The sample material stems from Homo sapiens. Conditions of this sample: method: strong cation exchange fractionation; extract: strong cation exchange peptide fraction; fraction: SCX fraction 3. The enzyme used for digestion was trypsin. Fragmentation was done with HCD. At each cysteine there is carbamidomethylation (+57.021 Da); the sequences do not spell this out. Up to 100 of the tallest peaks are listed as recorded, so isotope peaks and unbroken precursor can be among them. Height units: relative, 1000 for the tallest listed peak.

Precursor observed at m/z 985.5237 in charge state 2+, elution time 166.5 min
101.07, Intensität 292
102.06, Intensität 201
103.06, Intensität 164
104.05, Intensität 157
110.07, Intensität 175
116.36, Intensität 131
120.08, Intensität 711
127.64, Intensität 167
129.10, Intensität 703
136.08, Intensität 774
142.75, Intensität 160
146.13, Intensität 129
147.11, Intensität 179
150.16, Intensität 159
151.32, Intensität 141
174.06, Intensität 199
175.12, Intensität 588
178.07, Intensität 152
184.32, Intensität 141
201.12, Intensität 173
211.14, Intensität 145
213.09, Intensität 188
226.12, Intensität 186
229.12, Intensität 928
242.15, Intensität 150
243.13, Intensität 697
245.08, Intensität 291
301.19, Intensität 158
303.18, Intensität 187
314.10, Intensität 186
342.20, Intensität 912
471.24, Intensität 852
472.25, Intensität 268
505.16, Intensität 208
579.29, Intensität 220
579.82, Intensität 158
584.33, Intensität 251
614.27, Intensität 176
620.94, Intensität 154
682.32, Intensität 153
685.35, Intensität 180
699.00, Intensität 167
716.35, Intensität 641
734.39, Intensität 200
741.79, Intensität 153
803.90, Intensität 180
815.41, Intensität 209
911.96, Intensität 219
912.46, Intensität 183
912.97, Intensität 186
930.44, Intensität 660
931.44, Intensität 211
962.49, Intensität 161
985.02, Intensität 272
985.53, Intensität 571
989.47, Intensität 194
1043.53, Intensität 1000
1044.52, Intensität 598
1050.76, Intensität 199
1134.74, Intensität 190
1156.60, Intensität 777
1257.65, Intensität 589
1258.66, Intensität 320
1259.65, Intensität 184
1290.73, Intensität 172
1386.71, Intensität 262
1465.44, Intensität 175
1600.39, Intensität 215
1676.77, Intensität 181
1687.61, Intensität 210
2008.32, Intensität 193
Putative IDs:
1. DLLELQTLIDVHFEQR with an M+1 precursor (confidence 0.90)
Chemical formula: C88H141N23O28
Monoisotopic mass: 1968.0316 Da
Explained intensity: 58%
Backbone bonds with an ion: 13 of 15
Neutral mass: 1969.033 Da (M+1 peak)
Order not fixed by the main ion series: D1-L2, F13-E14
Fragment ions:
- 101.07: imm Q
- 102.06: imm E
- 110.07: imm H
- 120.08: imm F
- 175.12: y1
- 201.12: a2
- 229.12: b2
- 242.15: int. LQ
- 243.13: int. LE
- 303.18: y2
- 342.20: b3
- 471.24: b4
- 472.25: b4 M+1
- 579.29: y4
- 584.33: b5
- 716.35: y5
- 815.41: y6
- 930.44: y7
- 931.44: y7 M+1
- 985.02: precursor^2
- 985.53: precursor^2 M+1
- 1043.53: y8
- 1044.52: y8 M+1
- 1156.60: y9
- 1257.65: y10
- 1258.66: y10 M+1
- 1259.65: y10 M+2